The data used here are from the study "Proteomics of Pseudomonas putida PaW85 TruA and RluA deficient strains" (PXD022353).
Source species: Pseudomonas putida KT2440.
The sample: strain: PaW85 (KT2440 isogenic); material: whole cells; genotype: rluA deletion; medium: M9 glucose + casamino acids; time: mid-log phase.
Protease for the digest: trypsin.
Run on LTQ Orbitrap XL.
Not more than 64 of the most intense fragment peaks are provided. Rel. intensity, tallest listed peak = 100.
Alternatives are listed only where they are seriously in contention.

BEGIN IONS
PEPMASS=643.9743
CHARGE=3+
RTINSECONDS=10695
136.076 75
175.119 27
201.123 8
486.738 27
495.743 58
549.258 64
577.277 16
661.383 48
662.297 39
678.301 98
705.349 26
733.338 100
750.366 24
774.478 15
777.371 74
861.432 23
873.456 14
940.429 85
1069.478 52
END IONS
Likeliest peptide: RDWGFAKEYVEGMWR
Confidence in the match: confident, 99%
Other contenders: none close
Formula: C89H124N24O23S | Calculated monoisotopic mass: 1928.8992 Da | Intensity explained: 88% | Backbone bonds with an ion: 8 of 14 | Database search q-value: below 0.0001 | From protein: GDP-mannose 4,6-dehydratase (gmd, Q88LX8) | Location: 230-244 | Taxon: Pseudomonas putida | Precursor neutral mass: 1928.901 Da | Residues the ladder does not order: R1-F5, G12-W14
Peak annotations:
- 733.338: b6+
- 678.301: y5+
- 940.429: y7+
- 136.076: Imm-Y
- 777.371: y6+
- 549.258: y4+
- 495.743: b8++
- 1069.478: y8+
- 662.297: b5+
- 486.738: b8-H2O++
- 175.119: y1+
- 705.349: a6+
- 861.432: b7+
- 577.277: b9++